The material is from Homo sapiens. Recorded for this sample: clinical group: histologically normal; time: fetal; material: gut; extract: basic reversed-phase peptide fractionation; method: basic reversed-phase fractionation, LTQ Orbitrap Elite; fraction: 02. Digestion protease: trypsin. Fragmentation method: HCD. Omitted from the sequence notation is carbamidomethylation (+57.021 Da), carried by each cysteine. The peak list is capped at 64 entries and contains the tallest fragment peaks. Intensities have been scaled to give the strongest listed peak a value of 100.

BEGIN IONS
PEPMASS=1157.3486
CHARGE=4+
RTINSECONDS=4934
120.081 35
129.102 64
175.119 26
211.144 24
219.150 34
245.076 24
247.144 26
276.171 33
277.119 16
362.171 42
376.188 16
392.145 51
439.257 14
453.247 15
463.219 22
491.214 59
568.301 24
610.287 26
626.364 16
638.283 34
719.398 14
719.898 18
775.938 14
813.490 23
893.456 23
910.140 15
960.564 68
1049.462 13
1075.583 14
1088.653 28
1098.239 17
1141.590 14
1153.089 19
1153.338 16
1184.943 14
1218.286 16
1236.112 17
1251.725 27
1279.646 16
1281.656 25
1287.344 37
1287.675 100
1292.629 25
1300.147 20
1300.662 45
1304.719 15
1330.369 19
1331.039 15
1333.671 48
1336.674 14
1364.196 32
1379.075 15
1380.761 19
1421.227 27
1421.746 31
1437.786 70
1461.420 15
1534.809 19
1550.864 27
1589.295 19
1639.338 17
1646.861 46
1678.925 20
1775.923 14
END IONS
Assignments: 175.12 y1, 813.49 y7, 960.56 y8, 1088.65 y9, 1251.73 y10, 626.36 y10 2+, 1380.76 y11, 1437.79 y12, 719.40 y12 2+, 1550.86 y13, 775.94 y13 2+, 1678.93 y14, 1236.11 y20 2+, 1300.15 y21 2+, 1364.20 y22 2+, 1646.86 y27 2+, 1098.24 y27 3+, 1775.92 y29 2+, 1287.34 y32 3+, 1379.08 y34 3+, 247.14 b2, 362.17 b3, 491.21 b4, 638.28 b5, 1075.58 b9, 1333.67 b11, 893.46 b15 2+, 1279.65 b21 2+, 219.15 a2, 463.22 a4, 610.29 a5, 211.14 int PL, 245.08 int DE, 276.17 int FK, 277.12 int EF, 392.15 int FDE, 439.26 int PLVE, 453.25 int PQNL, 568.30 int PLVEE, 120.08 immonium F, 719.90 y12 2+ 13C, 1287.68 y32 3+ 13C
Likeliest peptide: VFDEFKPLVEEPQNLIKQNCELFEQLGEYKFQNALLVR selected as M+1 [90%]
Calculated mass: 4624.3676 Da
Matched intensity: 73%
Backbone bonds with an ion: 21 of 37
Observed mass: 4625.365 Da (M+1 peak)
Stretches of unproven order: V1-F2, P7-V9, P12-L15, N19-E21, L22-E24, Q32-V37